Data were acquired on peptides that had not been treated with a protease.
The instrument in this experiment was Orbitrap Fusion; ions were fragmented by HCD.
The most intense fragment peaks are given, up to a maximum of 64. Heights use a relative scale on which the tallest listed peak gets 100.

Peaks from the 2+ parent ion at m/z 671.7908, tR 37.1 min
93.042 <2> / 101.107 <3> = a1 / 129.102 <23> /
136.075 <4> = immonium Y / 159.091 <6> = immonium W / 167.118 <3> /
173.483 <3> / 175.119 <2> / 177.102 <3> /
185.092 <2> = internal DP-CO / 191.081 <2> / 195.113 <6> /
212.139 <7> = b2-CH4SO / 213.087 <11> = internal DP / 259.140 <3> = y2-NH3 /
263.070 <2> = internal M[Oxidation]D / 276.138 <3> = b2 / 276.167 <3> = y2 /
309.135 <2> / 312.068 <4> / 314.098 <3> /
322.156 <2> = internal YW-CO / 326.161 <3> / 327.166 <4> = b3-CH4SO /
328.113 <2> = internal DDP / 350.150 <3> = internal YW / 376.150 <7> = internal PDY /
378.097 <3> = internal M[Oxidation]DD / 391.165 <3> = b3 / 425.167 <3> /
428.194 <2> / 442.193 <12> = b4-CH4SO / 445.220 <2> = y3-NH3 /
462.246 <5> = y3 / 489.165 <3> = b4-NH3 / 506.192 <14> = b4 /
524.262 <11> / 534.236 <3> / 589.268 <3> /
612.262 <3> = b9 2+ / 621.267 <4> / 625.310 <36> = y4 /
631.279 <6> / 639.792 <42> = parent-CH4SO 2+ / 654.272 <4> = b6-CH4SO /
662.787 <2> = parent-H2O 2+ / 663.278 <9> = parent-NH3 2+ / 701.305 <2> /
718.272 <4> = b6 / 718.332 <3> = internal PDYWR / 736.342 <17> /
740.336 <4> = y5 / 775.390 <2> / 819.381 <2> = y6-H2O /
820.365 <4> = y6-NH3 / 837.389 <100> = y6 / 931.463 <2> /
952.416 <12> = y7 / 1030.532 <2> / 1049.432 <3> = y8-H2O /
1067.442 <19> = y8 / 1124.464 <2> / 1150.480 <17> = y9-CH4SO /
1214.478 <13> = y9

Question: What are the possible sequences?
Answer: KM[Oxidation]DDPDYWRT, very strong